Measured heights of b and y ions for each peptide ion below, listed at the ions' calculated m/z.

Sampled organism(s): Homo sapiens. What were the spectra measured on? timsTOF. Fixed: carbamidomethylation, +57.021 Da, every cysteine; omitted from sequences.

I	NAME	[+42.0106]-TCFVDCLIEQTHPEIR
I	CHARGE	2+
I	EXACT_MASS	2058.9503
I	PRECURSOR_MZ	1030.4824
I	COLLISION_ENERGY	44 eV
mass/charge	Rel. Int.	ion
514.2984	100	y4
1395.7050	95	y11
665.2599	86	b5
451.1646	84	b3
288.2030	77	y2
1122.5902	65	y9
1546.6665	60	b12
1009.5062	47	y8
1308.5599	44	b10
1051.4587	33	b8
752.4050	30	y6
1235.6743	23	y10
//

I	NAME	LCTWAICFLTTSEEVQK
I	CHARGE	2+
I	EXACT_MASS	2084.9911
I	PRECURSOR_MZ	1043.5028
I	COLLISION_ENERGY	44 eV
mass/charge	Rel. Int.	ion
1034.5364	100	y9
719.3570	99	y6
1052.4692	95	b8
745.3702	93	b6
905.4008	93	b7
274.1220	73	b2
1165.5533	71	b9
632.2861	68	b5
503.2824	58	y4
1525.7567	55	y13
921.4524	47	y8
275.1714	46	y2
632.3250	41	y5
820.4047	37	y7
1454.6807	37	b12
561.2490	36	b4
375.1697	34	b3
1367.6487	25	b11
1454.7196	25	y12
1341.6355	23	y11
1181.6049	18	y10
//

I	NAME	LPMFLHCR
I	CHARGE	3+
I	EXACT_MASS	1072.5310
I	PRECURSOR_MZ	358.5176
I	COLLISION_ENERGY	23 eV
mass/charge	Rel. Int.	ion
732.3610	100	y5
585.2926	58	y4
335.1496	42	y2
472.2085	40	y3
863.4015	27	y6
//

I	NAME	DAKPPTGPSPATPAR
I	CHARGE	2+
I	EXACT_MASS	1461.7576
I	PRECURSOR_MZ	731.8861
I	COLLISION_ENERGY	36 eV
mass/charge	Rel. Int.	ion
412.2191	100	b4
612.3464	76	y6
667.3409	72	b7
1051.5531	69	y11
315.1663	60	b3
610.3195	60	b6
796.4312	60	y8
954.5003	55	y10
1148.6058	49	y12
343.2088	46	y3
1288.6532	28	b14
//

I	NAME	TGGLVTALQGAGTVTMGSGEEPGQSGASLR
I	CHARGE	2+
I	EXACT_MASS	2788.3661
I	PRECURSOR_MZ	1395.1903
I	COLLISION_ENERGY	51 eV
mass/charge	Rel. Int.	ion
713.4192	100	b8
969.5364	91	b11
872.4584	90	y9
590.3256	83	y6
898.4993	52	b10
//

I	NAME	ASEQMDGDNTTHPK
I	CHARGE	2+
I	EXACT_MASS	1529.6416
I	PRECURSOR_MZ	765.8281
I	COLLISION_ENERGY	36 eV
mass/charge	Rel. Int.	ion
984.4381	100	y9
812.3897	72	y7
1115.4786	63	y10
869.4112	59	y8
482.2722	46	y4
662.2450	44	b6
719.2665	39	b7
1150.4318	32	b11
244.1656	30	y2
416.1776	30	b4
547.2181	29	b5
1243.5372	29	y11
583.3198	27	y5
697.3628	26	y6
834.2934	26	b8
948.3364	20	b9
1287.4906	19	b12
//

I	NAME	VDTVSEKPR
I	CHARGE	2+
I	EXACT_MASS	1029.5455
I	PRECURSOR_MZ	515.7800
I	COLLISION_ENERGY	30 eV
mass/charge	Rel. Int.	ion
529.3093	100	y4
272.1717	88	y2
316.1503	88	b3
816.4574	84	y7
616.3413	75	y5
215.1026	70	b2
715.4097	68	y6
400.2667	52	y3
931.4843	49	y8
//

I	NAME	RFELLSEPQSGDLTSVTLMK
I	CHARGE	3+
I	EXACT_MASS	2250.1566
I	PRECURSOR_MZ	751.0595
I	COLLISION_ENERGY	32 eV
mass/charge	Rel. Int.	ion
576.3025	100	y11++
659.3875	94	b5
446.7622	93	y8++
688.8582	92	y13++
930.9705	87	b17++
492.2850	80	y4
796.8954	78	y15++
787.3965	78	b14++
1053.0328	75	b19++
680.3306	73	b12++
504.2757	71	y9++
736.8726	64	b13++
622.8171	62	b11++
278.1533	61	y2
779.4332	60	y7
433.2194	59	b3
987.5126	58	b18++
486.7611	57	b8++
1187.6055	56	b10
892.5172	55	y8
678.3855	50	y6
550.7904	50	b9++
594.3064	49	b10++
1064.5657	46	y10
391.2374	44	y3
591.3535	42	y5
1151.5977	39	y11
546.3035	36	b4
853.4375	36	y16++
875.4622	34	b7
1279.6562	34	y12
1007.5442	29	y9
746.4196	27	b6
1359.6539	22	b12
1100.5735	20	b9
//

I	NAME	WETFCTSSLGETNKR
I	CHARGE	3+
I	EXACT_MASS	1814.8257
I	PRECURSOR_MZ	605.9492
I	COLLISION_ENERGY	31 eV
mass/charge	Rel. Int.	ion
750.8592	100	y13++
626.8011	77	y11++
815.3805	77	y14++
700.3354	71	y12++
496.2620	63	y9++
704.3686	53	y6
417.1768	52	b3
546.7858	48	y10++
904.4847	46	y8
452.7460	38	y8++
316.1292	38	b2
564.2453	35	b4
417.2568	34	y3
409.2299	33	y7++
518.3045	31	y4
1092.5643	27	y10
991.5167	25	y9
647.3471	25	y5
912.3557	23	b7
817.4526	22	y7
1252.5950	14	y11
//

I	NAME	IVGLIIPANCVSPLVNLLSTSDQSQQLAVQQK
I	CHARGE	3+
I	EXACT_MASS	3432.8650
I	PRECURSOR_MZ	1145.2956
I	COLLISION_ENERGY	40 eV
mass/charge	Rel. Int.	ion
275.1714	100	y2
609.4334	79	b6
573.3355	61	y5
502.2984	55	y4
680.3468	55	y12++
774.3867	45	y14++
942.5367	45	y8
1272.6543	45	y11
1413.2267	40	y26++
1029.5687	39	y9
1150.6653	39	b11
814.4781	38	y7
1142.6108	33	y21++
1237.6973	33	b12
403.2299	32	y3
579.3173	32	y10++
1469.7688	31	y27++
496.3493	29	b5
1157.6273	27	y10
686.4196	23	y6
1546.9026	23	b15
1460.7340	17	y13
1547.7660	16	y14
1526.3108	14	y28++
1359.6863	13	y12
//

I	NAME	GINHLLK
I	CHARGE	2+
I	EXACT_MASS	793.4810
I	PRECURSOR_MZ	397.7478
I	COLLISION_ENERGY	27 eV
mass/charge	Rel. Int.	ion
624.3828	100	y5
535.2987	87	b5
260.1969	67	y2
373.2809	47	y3
422.2146	43	b4
648.3828	40	b6
737.4669	37	y6
510.3398	33	y4
//